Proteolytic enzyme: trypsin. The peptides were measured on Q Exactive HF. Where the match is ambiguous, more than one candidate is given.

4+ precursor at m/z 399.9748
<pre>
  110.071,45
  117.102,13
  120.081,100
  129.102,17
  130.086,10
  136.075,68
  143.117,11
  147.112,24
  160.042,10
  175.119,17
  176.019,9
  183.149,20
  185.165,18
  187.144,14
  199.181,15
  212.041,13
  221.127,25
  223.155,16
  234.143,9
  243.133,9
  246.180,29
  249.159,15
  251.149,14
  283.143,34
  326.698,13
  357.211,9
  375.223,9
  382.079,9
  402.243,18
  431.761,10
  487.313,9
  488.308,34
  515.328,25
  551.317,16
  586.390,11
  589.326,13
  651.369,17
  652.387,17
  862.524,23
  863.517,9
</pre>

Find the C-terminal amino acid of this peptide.
Arginine, i.e. R.

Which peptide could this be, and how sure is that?
#1 VC[Carbamidomethyl]PQHIPLHLLNR	99%

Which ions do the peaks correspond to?
110.071 is H immonium; 488.308 is y8^2; 515.328 is y4; 862.524 is y7; 402.243 is y3; 175.119 is y1; 652.387 is y5; 326.698 is y5^2; 431.761 is y7^2

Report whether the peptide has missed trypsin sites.
None present.